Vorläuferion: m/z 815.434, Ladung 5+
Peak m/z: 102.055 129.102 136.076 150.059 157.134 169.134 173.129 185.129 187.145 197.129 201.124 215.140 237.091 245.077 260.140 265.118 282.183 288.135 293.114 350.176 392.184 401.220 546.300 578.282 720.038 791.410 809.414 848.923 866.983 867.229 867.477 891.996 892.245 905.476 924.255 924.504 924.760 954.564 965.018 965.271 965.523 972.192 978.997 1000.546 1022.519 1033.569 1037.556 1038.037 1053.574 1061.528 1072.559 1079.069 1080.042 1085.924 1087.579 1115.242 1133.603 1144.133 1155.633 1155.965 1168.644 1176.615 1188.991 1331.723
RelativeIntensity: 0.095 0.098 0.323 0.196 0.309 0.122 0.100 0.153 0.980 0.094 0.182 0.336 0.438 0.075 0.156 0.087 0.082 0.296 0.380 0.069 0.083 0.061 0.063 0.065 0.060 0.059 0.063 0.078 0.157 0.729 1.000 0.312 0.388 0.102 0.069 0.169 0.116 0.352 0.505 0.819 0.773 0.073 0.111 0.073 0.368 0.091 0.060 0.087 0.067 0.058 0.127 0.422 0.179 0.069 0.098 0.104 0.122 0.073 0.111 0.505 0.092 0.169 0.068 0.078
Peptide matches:
#1 ALYSDIVTLENKDGEKFKTVKPYVFIVGQDEPVISM [0.60]
#2 something else [0.40]
Fragment ions:
102.055	Imm-E
136.076	Imm-Y
150.059	y1+
157.134	a2+
185.129	b2+
237.091	y2+
350.176	y3+
546.300	y5+
1000.546	b26+++
1033.569	b27+++
1087.579	b10-H2O+
1133.603	b30+++
1176.615	b31+++

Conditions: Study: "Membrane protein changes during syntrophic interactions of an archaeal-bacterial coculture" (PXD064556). Species in the dataset: Nitratidesulfovibrio vulgaris str. Hildenborough and Methanococcus maripaludis S2. The sample: treatment: monoculture; material: whole cells; medium: CCMA medium, anaerobic, 37 °C; time: stationary phase. Digestion protease: trypsin. Run on Orbitrap Exploris 480, fragmented with HCD.